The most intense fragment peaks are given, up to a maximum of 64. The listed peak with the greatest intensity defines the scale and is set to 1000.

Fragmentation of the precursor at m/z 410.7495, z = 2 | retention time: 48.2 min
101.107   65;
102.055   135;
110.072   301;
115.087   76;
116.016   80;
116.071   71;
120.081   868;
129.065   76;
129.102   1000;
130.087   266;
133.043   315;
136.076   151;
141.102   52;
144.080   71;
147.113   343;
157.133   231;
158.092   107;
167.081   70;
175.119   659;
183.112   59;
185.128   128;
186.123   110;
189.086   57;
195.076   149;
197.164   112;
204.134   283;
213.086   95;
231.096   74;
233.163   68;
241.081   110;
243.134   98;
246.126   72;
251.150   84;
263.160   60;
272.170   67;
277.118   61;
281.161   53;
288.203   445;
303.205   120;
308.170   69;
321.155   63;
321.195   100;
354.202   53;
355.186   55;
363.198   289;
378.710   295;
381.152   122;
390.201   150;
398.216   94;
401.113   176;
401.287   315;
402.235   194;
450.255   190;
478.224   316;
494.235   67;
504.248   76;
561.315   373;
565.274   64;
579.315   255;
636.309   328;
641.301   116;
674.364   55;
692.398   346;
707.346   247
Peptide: KLEFVGK (confidence 99%)
Molecular formula: C39H65N9O10
Monoisotopic mass: 819.4854 Da
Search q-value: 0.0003
Protein's organism: Mus musculus
Stretches of unproven order: E3-F4
Identified fragments: y1 at 147.113; y2 at 204.134; y3 at 303.205; y5 at 579.315; y6 at 692.398; y1-H2O at 129.102; y1-NH3 at 130.087; y2-H2O at 186.123; b3-NH3 at 354.202; a1 at 101.107; precursor-NH3 2+ at 402.235; internal LEF at 390.201; immonium E at 102.055; immonium F at 120.081
Probable second peptide in the scan: FLHQDIDSTR (3+), giving y1 at 175.119; y3 at 363.198; b3 at 398.216; y4 at 478.224; b5 at 641.301

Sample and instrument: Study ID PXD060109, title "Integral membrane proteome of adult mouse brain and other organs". This one is from Mus musculus. Sample details: genotype: wild type; material: spleen; extract: integral membrane fraction (carbonate-extracted); time: adult. Protein digestion was performed with trypsin.